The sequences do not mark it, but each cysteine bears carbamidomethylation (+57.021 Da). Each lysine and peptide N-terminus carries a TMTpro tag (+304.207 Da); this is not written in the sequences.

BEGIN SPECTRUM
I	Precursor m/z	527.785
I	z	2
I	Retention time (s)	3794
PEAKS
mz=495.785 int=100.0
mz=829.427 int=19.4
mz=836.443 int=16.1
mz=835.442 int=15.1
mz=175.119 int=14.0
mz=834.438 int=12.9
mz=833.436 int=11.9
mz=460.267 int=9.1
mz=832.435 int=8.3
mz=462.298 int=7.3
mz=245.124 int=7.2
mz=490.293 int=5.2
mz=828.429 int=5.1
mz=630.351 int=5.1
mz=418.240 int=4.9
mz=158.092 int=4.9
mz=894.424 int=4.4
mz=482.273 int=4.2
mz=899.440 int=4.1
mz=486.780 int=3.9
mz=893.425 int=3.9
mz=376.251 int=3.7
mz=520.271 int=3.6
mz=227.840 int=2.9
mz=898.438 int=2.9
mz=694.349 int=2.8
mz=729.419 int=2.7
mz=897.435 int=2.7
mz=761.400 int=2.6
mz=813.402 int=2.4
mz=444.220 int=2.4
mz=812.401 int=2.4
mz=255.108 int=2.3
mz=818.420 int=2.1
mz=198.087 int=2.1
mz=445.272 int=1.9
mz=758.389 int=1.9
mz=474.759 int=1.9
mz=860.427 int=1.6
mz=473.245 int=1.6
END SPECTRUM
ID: ANM(ox)GVSR, probability 99%
Molecular formula: C36[13C]7H76N12[15N]2O14S
Bond coverage: 5 of 6
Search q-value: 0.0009
Organism: Homo sapiens
Measured neutral mass: 1053.555 Da
Interpreted peaks: 158.092 y1-NH3, 175.119 y1, 245.124 y2-NH3, 376.251 b1, 418.240 y4, 462.298 a2, 490.293 b2, 495.785 precursor-CH4SO(2+), 630.351 b4-CH4SO, 694.349 b4, 729.419 b5-CH4SO

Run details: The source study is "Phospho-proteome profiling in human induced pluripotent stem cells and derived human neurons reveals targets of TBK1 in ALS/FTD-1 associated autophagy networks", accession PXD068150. Organism of origin: Homo sapiens. Recorded for this sample: method: TMTpro 18-plex, Orbitrap HCD MS2. The protease used was trypsin. Fragment ions were generated by HCD.